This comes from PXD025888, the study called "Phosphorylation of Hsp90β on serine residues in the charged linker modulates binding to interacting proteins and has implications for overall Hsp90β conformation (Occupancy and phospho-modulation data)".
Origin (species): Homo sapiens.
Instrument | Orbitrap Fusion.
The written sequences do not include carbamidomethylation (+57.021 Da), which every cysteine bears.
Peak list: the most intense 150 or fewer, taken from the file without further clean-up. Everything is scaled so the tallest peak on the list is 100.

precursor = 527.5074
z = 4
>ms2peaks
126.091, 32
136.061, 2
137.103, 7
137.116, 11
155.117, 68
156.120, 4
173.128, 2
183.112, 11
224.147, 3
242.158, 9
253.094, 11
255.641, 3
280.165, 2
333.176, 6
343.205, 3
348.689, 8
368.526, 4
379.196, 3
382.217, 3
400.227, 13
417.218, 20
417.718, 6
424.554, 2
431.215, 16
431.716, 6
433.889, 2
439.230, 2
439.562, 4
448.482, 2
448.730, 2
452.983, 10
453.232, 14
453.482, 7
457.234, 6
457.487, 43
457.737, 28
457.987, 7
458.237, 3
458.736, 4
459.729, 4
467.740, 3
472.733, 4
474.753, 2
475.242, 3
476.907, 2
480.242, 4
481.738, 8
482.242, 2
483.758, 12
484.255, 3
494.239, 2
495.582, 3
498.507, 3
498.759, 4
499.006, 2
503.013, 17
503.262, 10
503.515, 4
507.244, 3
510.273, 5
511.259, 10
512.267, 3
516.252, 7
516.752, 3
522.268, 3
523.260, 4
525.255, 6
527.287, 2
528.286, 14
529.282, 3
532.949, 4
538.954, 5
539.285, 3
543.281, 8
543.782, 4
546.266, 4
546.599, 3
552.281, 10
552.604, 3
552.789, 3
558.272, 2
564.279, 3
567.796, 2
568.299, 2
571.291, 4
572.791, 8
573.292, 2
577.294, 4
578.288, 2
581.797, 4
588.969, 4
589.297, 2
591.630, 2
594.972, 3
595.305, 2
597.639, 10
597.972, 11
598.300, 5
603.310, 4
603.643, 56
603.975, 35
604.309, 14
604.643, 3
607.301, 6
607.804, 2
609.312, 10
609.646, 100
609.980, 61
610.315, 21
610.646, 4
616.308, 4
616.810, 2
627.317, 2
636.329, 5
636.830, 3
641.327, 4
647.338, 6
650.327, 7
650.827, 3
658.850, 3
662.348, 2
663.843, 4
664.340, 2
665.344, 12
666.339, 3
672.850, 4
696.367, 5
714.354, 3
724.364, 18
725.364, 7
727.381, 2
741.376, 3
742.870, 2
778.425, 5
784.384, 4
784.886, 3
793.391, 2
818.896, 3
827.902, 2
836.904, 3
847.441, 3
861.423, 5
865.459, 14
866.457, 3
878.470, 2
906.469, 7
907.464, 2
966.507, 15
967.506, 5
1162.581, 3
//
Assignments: 609.646 (y16(3+)); 609.980 (y16(3+) isotope); 457.487 (y16(4+)); 457.737 (y16(4+) isotope); 610.315 (y16(3+) 2nd isotope); 724.364 (internal PDR[+10.0083]TPF); 503.013 (precursor-98(4+)); 966.507 (y9); 865.459 (y8); 400.227 (y4); 665.344 (y6); 483.758 (y9(2+)); 137.116 (y1-18); 183.112 (b2-98); 253.094 (a2); 511.259 (y5-17); 503.262 (precursor-98(4+) isotope); 552.281 (y10(2+)); 242.158 (y2); 543.281 (y10-18(2+)); 572.791 (b10-98(2+)); 725.364 (internal PDR[+10.0083]TPF isotope); 906.469 (b8-98); 457.987 (y16(4+) 2nd isotope); 333.176 (y6(2+)); 647.338 (y17(3+)); 510.273 (y5-18); 967.506 (y9 isotope); 778.425 (y7); 538.954 (y14(3+)); 610.646 (y16(3+) 3rd isotope); 480.242 (internal PDR[+10.0083]T); 503.515 (precursor-98(4+) 2nd isotope); 368.526 (y10(3+)); 672.850 (b12-98(2+)); 577.294 (y15(3+)); 543.782 (y10-18(2+) isotope); 616.308 (b11-98(2+)); 458.237 (y16(4+) 3rd isotope); 866.457 (y8 isotope); 552.789 (y10(2+) isotope); 522.268 (b9-98(2+)); 382.217 (y4-18); 741.376 (b13-98(2+)); 343.205 (y3); 224.147 (y2-18); 255.641 (y5-18(2+)); 379.196 (internal PDR[+10.0083]); 847.441 (y8-18); 484.255 (y9(2+) isotope); 539.285 (y14(3+) isotope); 512.267 (y5-17 isotope); 475.242 (y9-17(2+)); 666.339 (y6 isotope); 439.230 (internal HTSL); 616.810 (b11-98(2+) isotope); 662.348 (b6-98); 573.292 (b10-98(2+) isotope); 907.464 (b8-98 isotope); 280.165 (b3-98); 474.753 (y9-18(2+))
Potential peptides:
* S[+79.9663]LPDR[+10.0083]TPFHTSLHQGTSK[+8.0142] | 0.80
* SLPDR[+10.0083]T[+79.9663]PFHTSLHQGTSK[+8.0142] | 0.20
Organism: Homo sapiens; Precursor neutral mass: 2106.000 Da